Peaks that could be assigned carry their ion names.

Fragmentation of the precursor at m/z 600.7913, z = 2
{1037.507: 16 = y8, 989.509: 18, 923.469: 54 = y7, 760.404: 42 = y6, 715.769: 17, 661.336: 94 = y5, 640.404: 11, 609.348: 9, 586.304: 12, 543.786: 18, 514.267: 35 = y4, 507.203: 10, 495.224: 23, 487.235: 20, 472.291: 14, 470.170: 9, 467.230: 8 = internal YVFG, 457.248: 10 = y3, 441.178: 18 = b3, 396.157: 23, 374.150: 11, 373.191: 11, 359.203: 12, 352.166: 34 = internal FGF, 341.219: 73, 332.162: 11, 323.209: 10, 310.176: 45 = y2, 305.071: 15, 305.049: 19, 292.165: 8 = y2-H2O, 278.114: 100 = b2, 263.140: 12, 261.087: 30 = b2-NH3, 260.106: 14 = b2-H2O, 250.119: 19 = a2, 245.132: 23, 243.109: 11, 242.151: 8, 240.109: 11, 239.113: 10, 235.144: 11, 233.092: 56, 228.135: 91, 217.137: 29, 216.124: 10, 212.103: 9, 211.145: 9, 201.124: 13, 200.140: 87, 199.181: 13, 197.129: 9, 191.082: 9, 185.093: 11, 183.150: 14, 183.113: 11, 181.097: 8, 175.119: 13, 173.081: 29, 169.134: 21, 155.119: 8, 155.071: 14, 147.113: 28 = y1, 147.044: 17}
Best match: YNYVFGFYK - 99%
Elemental formula: C62H77N11O14
Calculated monoisotopic mass: 1199.5651 Da
Backbone bonds with an ion: 8 of 8
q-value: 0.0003
Protein match: Beta-hexosaminidase subunit beta (Hexb, P20060)
Organism: Mus musculus
Order not shown by the fragments: none

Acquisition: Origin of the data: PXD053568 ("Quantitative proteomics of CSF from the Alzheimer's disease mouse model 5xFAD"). In terms of species, the sample is from Mus musculus. The study tests how amyloid pathology in the 5xFAD Alzheimer's disease mouse model changes the cerebrospinal fluid proteome, using an improved CSF collection method. CSF from 7-month-old 5xFAD mice and wild-type littermates (n = 5 each) was analysed by label-free LC-MS/MS with both data-dependent and data-independent acquisition. Proteins were proteolysed with trypsin. Instrument = Q Exactive HF; fragmentation = HCD.